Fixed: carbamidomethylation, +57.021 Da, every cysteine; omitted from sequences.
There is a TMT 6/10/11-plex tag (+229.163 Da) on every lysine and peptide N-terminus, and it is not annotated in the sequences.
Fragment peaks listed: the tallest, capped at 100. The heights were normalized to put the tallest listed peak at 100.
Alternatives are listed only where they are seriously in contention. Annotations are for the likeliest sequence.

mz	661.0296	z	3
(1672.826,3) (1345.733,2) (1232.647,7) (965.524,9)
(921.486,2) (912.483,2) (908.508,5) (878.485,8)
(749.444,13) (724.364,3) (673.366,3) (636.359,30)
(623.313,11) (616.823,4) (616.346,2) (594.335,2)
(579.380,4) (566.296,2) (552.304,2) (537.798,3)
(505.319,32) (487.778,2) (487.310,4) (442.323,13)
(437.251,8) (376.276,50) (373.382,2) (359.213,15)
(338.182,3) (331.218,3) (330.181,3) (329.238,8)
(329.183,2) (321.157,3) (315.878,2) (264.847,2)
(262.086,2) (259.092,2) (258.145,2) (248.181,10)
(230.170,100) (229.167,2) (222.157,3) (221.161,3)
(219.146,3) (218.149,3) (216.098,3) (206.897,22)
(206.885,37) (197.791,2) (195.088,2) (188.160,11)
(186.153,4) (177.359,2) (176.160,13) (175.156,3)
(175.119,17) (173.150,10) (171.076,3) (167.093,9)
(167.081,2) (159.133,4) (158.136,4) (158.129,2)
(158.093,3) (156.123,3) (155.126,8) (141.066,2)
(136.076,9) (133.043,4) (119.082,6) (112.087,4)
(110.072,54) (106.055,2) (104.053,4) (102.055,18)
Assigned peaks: [(376.276, "y1"), (505.319, "y2"), (636.359, "y3"), (749.444, "y4"), (878.485, "y5"), (359.213, "b1"), (487.778, "b4++"), (552.304, "b5++"), (1232.647, "b6"), (616.823, "b6++"), (1345.733, "b7"), (673.366, "b7++"), (487.310, "y2-H2O"), (331.218, "a1"), (616.346, "internal KEE"), (102.055, "imm. E"), (104.053, "imm. M"), (230.170, "intact tag")]
Proposed peptide: EKEEEELMEK
ID confidence: 0.99
Next best: nothing close
Molecular formula: C77[13C]12H148N15[15N]3O29S; Calculated mass: 1980.0694 Da; Mass error: -1.2 ppm; Cleavages seen: 7 of 9; Protein: Protein Red (IK, Q13123); Position in protein: 182-191

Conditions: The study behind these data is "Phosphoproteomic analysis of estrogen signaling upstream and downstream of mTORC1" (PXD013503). Source species: Homo sapiens. The sample: strain: MCF-7; material: cells; mixed conditions: estrogen; estrogen plus rapamycin. MS/MS acquired on Q Exactive.